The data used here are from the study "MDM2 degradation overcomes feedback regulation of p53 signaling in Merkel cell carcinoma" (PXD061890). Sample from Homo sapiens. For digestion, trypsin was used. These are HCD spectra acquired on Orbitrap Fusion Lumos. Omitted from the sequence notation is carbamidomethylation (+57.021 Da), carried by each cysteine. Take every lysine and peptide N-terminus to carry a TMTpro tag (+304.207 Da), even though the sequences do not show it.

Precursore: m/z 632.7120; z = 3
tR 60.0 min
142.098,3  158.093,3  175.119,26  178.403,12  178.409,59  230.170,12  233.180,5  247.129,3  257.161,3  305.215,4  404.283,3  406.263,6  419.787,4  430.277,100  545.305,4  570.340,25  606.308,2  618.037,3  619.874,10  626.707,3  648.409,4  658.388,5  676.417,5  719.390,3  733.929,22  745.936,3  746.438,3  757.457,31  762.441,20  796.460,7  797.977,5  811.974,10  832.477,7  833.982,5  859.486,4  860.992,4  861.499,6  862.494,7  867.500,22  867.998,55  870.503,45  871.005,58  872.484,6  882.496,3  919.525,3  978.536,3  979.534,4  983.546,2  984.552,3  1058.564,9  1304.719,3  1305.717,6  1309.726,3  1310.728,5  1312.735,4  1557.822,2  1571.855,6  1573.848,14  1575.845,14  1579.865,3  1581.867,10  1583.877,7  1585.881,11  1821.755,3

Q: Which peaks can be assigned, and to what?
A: 175.119 is y1, 430.277 is y4, 545.305 is y5, 658.388 is y6, 757.457 is y7, 872.484 is y8, 1058.564 is y9, 745.936 is y10^2, 406.263 is b1, 419.787 is b2^2, 570.340 is b4^2, 619.874 is b5^2, 676.417 is b6^2, 733.929 is b7^2, 762.441 is b8^2, 811.974 is b9^2, 158.093 is y1-NH3, 257.161 is y2-NH3, 626.707 is precursor-H2O^3, 305.215 is cleaved tag, 746.438 is y10^2 iso1

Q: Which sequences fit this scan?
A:
#1 TKWDVLDGVVR [0.99]

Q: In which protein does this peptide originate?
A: Neuron navigator 2 (NAV2, Q8IVL1), residues 2049 to 2059.

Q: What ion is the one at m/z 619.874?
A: m/z 619.874 is labelled b5^2, which refers to the first 5 residues (TKWDV), charge 2+.